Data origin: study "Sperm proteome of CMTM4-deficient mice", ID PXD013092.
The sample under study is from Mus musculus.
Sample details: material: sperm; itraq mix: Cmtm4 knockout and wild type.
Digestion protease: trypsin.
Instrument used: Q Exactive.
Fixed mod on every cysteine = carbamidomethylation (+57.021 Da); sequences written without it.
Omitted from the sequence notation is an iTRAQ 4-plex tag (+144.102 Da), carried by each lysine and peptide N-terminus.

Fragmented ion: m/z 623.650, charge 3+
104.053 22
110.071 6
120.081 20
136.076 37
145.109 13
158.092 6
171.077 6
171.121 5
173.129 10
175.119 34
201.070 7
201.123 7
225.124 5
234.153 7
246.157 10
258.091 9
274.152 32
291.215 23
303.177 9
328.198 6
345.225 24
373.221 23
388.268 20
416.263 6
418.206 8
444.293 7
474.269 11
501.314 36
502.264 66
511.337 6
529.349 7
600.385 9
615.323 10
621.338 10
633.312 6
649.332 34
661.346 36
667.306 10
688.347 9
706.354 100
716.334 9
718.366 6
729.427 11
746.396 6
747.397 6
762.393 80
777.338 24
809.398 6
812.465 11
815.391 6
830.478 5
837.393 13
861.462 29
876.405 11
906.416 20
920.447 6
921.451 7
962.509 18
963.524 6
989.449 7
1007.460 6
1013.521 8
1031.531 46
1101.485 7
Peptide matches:
  ALSLAETYVSEEEQR 99%
Elemental formula: C77[13C]3H129N20[15N]O30; Calculated monoisotopic mass: 1867.9285 Da; Share of listed intensity explained: 20%; Bond coverage: 9 of 14; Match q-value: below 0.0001; Source protein: Zinc finger, MYND domain containing 12 (Zmynd12, A2BGJ5); Neutral mass: 1867.928 Da; Order not fixed by the main ion series: A1-S3, S10-E13
Fragment assignments:
104.053 22 ?
110.071 6 ?
120.081 20 ?
136.076 37 Imm-Y
145.109 13 tag ion
158.092 6 y1-NH3
171.077 6 ?
171.121 5 ?
173.129 10 ?
175.119 34 y1
201.070 7 ?
201.123 7 ?
225.124 5 ?
234.153 7 ?
246.157 10 ?
258.091 9 ?
274.152 32 ?
291.215 23 ?
303.177 9 y2
328.198 6 ?
345.225 24 ?
373.221 23 ?
388.268 20 a3
416.263 6 b3
418.206 8 ?
444.293 7 ?
474.269 11 ?
501.314 36 ?
502.264 66 ?
511.337 6 b4-H2O
529.349 7 b4
600.385 9 b5
615.323 10 ?
621.338 10 ?
633.312 6 ?
649.332 34 ?
661.346 36 ?
667.306 10 ?
688.347 9 ?
706.354 100 ?
716.334 9 ?
718.366 6 ?
729.427 11 b6
746.396 6 ?
747.397 6 ?
762.393 80 ?
777.338 24 y6
809.398 6 ?
812.465 11 b7-H2O
815.391 6 ?
830.478 5 b7
837.393 13 ?
861.462 29 ?
876.405 11 y7
906.416 20 ?
920.447 6 ?
921.451 7 ?
962.509 18 ?
963.524 6 ?
989.449 7 ?
1007.460 6 ?
1013.521 8 ?
1031.531 46 ?
1101.485 7 ?